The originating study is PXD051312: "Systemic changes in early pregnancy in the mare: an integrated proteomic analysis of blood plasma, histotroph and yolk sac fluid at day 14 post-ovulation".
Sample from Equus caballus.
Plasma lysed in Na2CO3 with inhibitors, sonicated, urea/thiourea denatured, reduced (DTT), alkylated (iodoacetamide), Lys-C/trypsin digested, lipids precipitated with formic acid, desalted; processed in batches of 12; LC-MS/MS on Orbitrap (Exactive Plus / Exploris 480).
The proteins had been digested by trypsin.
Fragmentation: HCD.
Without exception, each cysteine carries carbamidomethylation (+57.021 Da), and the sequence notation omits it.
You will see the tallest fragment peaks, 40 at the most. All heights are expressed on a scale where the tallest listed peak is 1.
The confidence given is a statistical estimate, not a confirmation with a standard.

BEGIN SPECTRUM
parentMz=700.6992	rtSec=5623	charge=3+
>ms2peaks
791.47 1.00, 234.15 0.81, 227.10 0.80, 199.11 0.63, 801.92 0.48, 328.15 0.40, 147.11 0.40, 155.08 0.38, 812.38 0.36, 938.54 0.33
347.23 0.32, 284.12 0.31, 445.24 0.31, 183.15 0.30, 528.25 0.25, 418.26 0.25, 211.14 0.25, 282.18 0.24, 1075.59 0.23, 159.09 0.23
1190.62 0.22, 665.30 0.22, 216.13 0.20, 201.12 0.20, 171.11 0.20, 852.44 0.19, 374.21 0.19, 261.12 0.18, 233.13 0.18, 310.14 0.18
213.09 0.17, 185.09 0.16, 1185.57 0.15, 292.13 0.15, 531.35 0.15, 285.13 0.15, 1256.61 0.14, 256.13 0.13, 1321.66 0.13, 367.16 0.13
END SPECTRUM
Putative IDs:
1. LGPETPLAMDHFPYLALSK, very high, 99%
Error: -0.2 ppm; Residues the ladder does not order: L1-G2, P3-E4, P6-A8, P13-Y14
Fragment annotation:
147.11: y1
155.08: internal-GP
171.11: b2
183.15: internal-PL-28
199.11: internal-TP
201.12: y4-17^2
211.14: internal-PL
216.13: y2-18
227.10: internal-PE
233.13: internal-PY-28
234.15: y2
261.12: internal-PY
282.18: internal-PLA
284.12: internal-GPE
285.13: internal-HF
310.14: internal-PET-18
328.15: internal-PET
347.23: y3
418.26: y4
445.24: internal-PYLA
528.25: internal-PLAMD
531.35: y5
665.30: internal-PLAMDH
791.47: y7
801.92: y14^2
852.44: y15^2
938.54: y8
1075.59: y9
1190.62: y10
1321.66: y11